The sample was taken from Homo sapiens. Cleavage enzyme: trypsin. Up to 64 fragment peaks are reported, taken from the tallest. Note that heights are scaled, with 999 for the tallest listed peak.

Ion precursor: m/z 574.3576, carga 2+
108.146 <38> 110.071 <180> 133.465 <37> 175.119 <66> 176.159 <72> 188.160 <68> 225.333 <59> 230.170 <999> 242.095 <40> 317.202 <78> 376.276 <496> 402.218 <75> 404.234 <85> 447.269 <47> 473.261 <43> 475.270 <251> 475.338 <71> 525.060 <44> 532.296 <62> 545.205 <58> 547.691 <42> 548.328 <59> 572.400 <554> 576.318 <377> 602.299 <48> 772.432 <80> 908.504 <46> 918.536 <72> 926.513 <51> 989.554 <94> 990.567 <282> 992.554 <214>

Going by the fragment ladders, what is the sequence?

The precursor, m/z 574.3576 with charge state 2+, has neutral mass 1146.701 Da.

For the y series, read from the C-terminus and start from water plus a proton (19.018):
y1 376.276: +357.258 = K(+229.16)
y2 475.338: +99.062 = V
y3 572.400: +97.062 = P
Spacing between the final y ion and MH+: 575.31 = unidentified residues

Start at 1.007 (a proton) and follow the b series from the N-terminus:
b1 317.202: +316.195 = S with the terminal +229.16
b2 404.234: +87.032 = S
b3 475.270: +71.036 = A
b4 576.318: +101.048 = T
b6 772.432: +196.114 = possibly P + V
Step from the final b ion to the whole peptide (MH+ - H2O): 357.27 = K(+229.16)

The matched peptide reads (+229.16)-SSATPVK(+229.16) and has a calculated mass of 1146.701 Da.

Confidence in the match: very strong, 99%
Annotated peaks:
* 230.170 = whole tag
* 317.202 = b1
* 376.276 = y1
* 404.234 = b2
* 447.269 = a3
* 475.270 = b3
* 475.338 = y2
* 572.400 = y3
* 576.318 = b4
* 772.432 = b6